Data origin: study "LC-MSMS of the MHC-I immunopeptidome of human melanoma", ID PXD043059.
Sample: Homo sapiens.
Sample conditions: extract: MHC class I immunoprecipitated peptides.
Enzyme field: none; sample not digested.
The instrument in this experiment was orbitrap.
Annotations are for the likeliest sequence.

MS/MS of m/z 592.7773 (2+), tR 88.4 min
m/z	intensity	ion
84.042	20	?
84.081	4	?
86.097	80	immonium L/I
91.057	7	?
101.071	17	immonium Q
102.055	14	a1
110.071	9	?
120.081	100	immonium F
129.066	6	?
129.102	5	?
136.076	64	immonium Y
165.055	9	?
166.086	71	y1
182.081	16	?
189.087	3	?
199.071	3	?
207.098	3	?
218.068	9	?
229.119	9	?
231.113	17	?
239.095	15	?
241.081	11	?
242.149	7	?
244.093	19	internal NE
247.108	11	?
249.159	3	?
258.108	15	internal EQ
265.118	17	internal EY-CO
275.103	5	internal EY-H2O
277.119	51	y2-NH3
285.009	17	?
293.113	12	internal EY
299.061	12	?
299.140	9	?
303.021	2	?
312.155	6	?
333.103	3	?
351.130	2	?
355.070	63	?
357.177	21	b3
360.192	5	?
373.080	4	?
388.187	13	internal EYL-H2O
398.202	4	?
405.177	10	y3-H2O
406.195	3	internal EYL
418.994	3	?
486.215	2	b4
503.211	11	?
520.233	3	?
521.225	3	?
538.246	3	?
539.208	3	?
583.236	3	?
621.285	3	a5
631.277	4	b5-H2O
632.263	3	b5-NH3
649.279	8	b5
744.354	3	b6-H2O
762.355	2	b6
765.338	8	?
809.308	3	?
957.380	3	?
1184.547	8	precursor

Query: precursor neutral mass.
Result 1183.540 Da; calc: (m/z − 1.00728) × 2.

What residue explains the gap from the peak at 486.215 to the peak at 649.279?
The gap equals 163.064 and corresponds to tyrosine (Y), which has a residue mass of 163.063.

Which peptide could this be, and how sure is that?
ELNEYLEQF
Match confidence: 95%
Alternative assignments: none

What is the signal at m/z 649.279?
m/z 649.279 is due to b5, that is, the first 5 residues (ELNEY), charge 1+.

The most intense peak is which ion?
The peak at m/z 120.081 is immonium F: the immonium ion of phenylalanine.